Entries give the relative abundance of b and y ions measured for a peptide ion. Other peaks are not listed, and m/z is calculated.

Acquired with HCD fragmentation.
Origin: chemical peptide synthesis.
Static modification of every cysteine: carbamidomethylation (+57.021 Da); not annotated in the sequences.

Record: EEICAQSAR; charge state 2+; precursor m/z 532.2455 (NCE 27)
175.119 42 y1+
246.156 59 y2+
259.092 355 b2+
333.188 281 y3+
346.661 266 y6++
372.177 55 b3+
403.203 355 y7++
461.247 312 y4+
532.284 751 y5+
603.244 5 b5+
692.314 999 y6+
805.398 423 y7+
934.441 17 y8+

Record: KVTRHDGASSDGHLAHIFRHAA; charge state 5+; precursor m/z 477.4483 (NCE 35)
161.092 182 y2+
228.171 32 b2+
298.151 182 y3+
301.164 20 y5++
308.172 81 y8+++
311.693 59 b5++
357.706 329 y6++
391.553 231 y10+++
397.717 25 b7++
410.560 452 y11+++
426.235 410 y7++
433.236 155 b8++
448.902 33 y12+++
450.217 88 b13+++
454.252 258 y4+
461.754 281 y8++
476.752 109 b9++
477.913 86 y13+++
485.319 23 b4+
487.911 31 b14+++
506.924 101 y14+++
511.590 53 b15+++
518.296 435 y9++
520.268 71 b10++
557.277 64 b16+++
577.781 240 b11++
586.825 103 y10++
601.320 999 y5+
606.292 238 b12++
615.336 249 y11++
672.850 179 y12++
674.821 163 b13++
696.028 71 b19+++
714.405 465 y6+
716.366 175 y13++
719.355 113 y20+++
731.363 78 b14++
759.882 224 y14++
766.882 89 b15++
795.400 30 y15++
823.911 47 y16++
851.464 201 y7+
922.501 139 y8+
1035.585 57 y9+

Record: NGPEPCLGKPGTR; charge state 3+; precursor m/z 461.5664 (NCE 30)
172.072 78 b2+
175.119 237 y1+
215.624 40 y4++
333.188 55 y3+
430.241 408 y4+
444.740 140 y8++
493.266 999 y9++
557.787 75 y10++
606.314 101 y11++
615.357 164 y6+
634.824 64 y12++
728.441 70 y7+
985.525 83 y9+

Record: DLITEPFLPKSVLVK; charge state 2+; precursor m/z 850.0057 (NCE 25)
147.113 130 y1+
229.118 297 b2+
246.181 62 y2+
342.202 274 b3+
443.250 163 b4+
564.363 289 y10++
572.293 145 b5+
628.884 123 y11++
679.408 388 y12++
735.950 275 y13++
770.513 225 y7+
883.598 57 y8+
929.498 64 b8+
1127.719 999 y10+
1256.761 95 y11+
1357.809 161 y12+

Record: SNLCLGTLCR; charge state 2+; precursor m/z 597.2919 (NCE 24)
175.119 52 y1+
202.082 578 b2+
315.166 337 b3+
335.150 108 y2+
440.212 71 y7++
448.234 102 y3+
475.197 161 b4+
496.754 231 y8++
549.281 139 y4+
553.776 15 y9++
588.281 283 b5+
606.303 999 y5+
645.302 22 b6+
719.387 642 y6+
746.350 16 b7+
859.434 15 b8+
879.418 697 y7+
992.502 239 y8+

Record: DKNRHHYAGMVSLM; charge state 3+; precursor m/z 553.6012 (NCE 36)
150.058 999 y1+
244.129 29 b2+
263.142 205 y2+
326.170 7 b5++
350.174 14 y3+
394.699 52 b6++
476.231 141 b7++
511.749 131 b8++
514.273 26 b4+
540.260 362 b9++
605.780 546 b10++
651.332 54 b5+
655.315 262 b11++
698.831 282 b12++
755.373 69 b13++
788.391 61 b6+
951.454 19 b7+
1022.492 9 b8+
1079.513 9 b9+
1210.553 6 b10+

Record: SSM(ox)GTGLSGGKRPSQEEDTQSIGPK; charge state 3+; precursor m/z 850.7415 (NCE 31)
147.113 58 y1+
175.071 67 b2+
244.166 211 y2+
301.187 488 y3+
322.107 50 b3+
414.271 100 y4+
480.176 40 b5+
501.303 91 y5+
568.280 74 b12++
730.409 136 y7+
786.387 113 y14++
850.434 999 y15++
878.945 73 y16++
907.456 332 y17++
910.908 39 b18++
950.972 774 y18++
974.479 36 y9+
1007.514 206 y19++
1036.024 751 y20++
1086.548 198 y21++
1103.521 34 y10+
1115.059 596 y22++
1188.577 42 y23++
1415.665 85 y13+

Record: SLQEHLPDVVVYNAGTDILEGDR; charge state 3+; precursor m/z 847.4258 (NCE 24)
175.119 52 y1+
201.123 23 b2+
290.146 18 y2+
329.182 23 b3+
347.167 184 y3+
459.730 10 y8++
460.727 16 b8++
476.210 196 y4+
510.261 239 b9++
523.759 19 y10++
559.796 547 b10++
580.781 44 y11++
589.294 247 y5+
595.283 18 b5+
609.330 374 b11++
662.312 137 y12++
690.862 121 b12++
702.378 134 y6+
708.367 188 b6+
711.847 45 y13++
747.883 95 b13++
761.381 17 y14++
783.402 536 b14++
810.915 13 y15++
811.912 36 b15++
817.405 260 y7+
862.436 35 b16++
916.955 10 y17++
918.453 231 y8+
919.950 42 b17++
920.447 115 b8+
975.474 999 y9+
976.492 413 b18++
1019.516 324 b9+
1033.034 13 b19++
1046.511 413 y10+
1097.555 31 b20++
1118.584 558 b10+
1160.554 389 y11+
1170.577 9 y21++
1183.579 10 b22++
1217.652 451 b11+
1323.618 299 y12+
1380.716 90 b12+
1422.686 64 y13+
1494.759 24 b13+

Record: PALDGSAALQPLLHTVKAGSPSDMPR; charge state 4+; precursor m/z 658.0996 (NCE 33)
169.097 999 b2+
175.119 175 y1+
272.172 196 y2+
282.181 288 b3+
351.666 384 y6++
395.182 23 y7++
397.208 580 b4+
403.212 951 y3+
454.230 70 b5+
461.566 46 y13+++
518.239 101 y4+
523.258 250 y10++
536.956 15 y15+++
541.262 142 b6+
569.307 125 y16+++
572.793 34 y11++
605.271 217 y5+
612.299 356 b7+
623.316 75 y12++
673.367 35 y19+++
683.336 790 b8+
691.846 334 y13++
702.324 472 y6+
748.388 168 y14++
789.356 96 y7+
796.420 110 b9+
804.930 75 y15++
846.377 410 y8+
853.456 879 y16++
917.415 486 y9+
924.479 67 b10+
974.028 65 y18++
1009.546 61 y19++
1045.065 29 y20++
1045.510 388 y10+
1117.092 19 y22++
1144.578 269 y11+
1174.605 21 y23++
1245.626 294 y12+

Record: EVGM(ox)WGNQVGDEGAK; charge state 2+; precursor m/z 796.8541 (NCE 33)
147.113 197 y1+
218.150 74 y2+
229.118 65 b2+
275.171 301 y3+
286.140 153 b3+
404.214 361 y4+
433.175 98 b4+
519.241 163 y5+
576.262 920 y6+
580.770 76 y11++
654.288 64 y12++
675.331 456 y7+
803.389 154 y8+
917.432 276 y9+
974.454 999 y10+
1160.533 617 y11+
1364.590 86 y13+

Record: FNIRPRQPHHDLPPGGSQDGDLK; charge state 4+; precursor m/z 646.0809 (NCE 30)
147.113 63 y1+
260.197 148 y2+
428.567 20 b10+++
432.245 37 y4+
466.909 425 b11+++
487.233 163 y10++
504.604 287 b12+++
535.759 815 y11++
536.955 338 b13+++
547.272 58 y5+
573.818 55 b9++
636.331 23 b17+++
642.347 91 b10++
699.861 802 b11++
717.359 199 b19+++
736.367 26 b20+++
756.403 999 b12++
762.363 34 y7+
774.709 23 b21+++
804.929 26 b13++
819.384 50 y8+
876.406 151 y9+
973.458 441 y10+
1070.511 69 y11+

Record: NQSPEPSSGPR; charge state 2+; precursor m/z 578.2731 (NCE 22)
175.119 1 y1+
243.109 999 b2+
272.172 9 y2+
300.659 2 y6++
329.193 19 y3+
330.141 429 b3+
413.706 72 y8++
416.225 12 y4+
427.194 3 b4+
457.222 106 y9++
503.257 9 y5+
521.252 45 y10++
556.236 64 b5+
600.310 175 y6+
729.353 19 y7+
740.321 3 b7+
826.405 917 y8+
884.374 2 b9+
913.437 671 y9+

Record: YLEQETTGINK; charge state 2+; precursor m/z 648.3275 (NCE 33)
147.113 245 y1+
261.156 651 y2+
277.155 933 b2+
374.240 77 y3+
406.197 170 b3+
431.261 485 y4+
532.309 409 y5+
534.256 51 b4+
633.357 614 y6+
663.298 38 b5+
762.399 558 y7+
890.458 526 y8+
1019.500 999 y9+
1132.584 143 y10+